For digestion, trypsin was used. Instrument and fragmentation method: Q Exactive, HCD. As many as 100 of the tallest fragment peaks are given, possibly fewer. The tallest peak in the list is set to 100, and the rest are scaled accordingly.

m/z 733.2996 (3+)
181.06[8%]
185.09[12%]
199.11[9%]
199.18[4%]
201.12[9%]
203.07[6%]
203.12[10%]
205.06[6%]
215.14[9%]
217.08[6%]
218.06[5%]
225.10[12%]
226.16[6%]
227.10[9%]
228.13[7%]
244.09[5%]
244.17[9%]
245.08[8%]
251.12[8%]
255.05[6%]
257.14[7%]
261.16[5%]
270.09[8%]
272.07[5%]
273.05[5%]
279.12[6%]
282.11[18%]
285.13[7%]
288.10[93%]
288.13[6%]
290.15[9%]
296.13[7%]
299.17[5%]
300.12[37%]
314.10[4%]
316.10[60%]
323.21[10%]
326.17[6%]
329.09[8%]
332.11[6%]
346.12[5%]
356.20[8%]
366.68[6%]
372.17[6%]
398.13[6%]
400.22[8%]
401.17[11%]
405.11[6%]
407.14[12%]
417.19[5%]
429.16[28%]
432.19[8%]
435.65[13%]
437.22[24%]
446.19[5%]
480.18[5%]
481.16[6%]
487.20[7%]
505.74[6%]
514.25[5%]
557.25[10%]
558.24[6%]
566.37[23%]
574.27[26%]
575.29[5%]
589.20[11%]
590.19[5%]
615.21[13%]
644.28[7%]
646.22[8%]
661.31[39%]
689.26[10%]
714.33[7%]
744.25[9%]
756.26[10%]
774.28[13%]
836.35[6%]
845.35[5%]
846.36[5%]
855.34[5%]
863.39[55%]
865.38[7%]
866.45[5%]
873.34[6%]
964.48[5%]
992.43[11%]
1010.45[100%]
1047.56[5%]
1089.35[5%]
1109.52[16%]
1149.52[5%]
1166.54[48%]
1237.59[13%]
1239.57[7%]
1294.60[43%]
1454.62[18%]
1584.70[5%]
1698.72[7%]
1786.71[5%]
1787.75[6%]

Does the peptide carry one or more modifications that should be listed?
Yes, it carries an acetaldehyde adduct on the N-terminus, carbamidomethylation on C2 and carbamidomethylation on C7.

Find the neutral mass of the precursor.
Neutral mass = 3 × (m/z − 1.00728) = 2196.877 Da.

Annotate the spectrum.
y(2) = 290.15, y(3) = 437.22, y(4) = 574.27, y(5) = 661.31, y(6)^2 = 366.68, y(7) = 863.39, y(7)^2 = 432.19, y(8) = 1010.45, y(8)^2 = 505.74, y(9) = 1109.52, y(10) = 1166.54, y(11) = 1237.59, y(12) = 1294.60, y(13) = 1454.62, y(15) = 1698.72, b(2) = 316.10, b(5) = 615.21, b(6) = 744.25, y(4)-NH3 = 557.25, y(5)-NH3 = 644.28, y(6)-H2O = 714.33, y(7)-NH3 = 846.36, y(8)-H2O = 992.43, y(10)-NH3 = 1149.52, a(2) = 288.10, internal-PS = 185.09, internal-SD = 203.07, internal-DE-CO = 217.08, internal-C[+57.0215]G = 218.06, internal-SH = 225.10, internal-AGV = 228.13, internal-DE = 245.08, internal-FM-CO = 251.12, internal-HF-CO = 257.14, internal-FM = 279.12, internal-PSD-H2O = 282.11, internal-HF = 285.13, internal-ASH = 296.13, internal-PSD = 300.12, internal-SDE-H2O = 314.10, internal-SDE = 332.11, internal-C[+57.0215]GAG = 346.12, internal-SHF = 372.17, internal-DEC[+57.0215] = 405.11, internal-PSDE = 429.16, internal-SHFD = 487.20, internal-PSDEC[+57.0215]G = 646.22

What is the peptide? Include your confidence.
- [+26.0157]-EC[+57.0215]PSDEC[+57.0215]GAGVFMASHFDR | 90%

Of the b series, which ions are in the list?
b2, b5 and b6.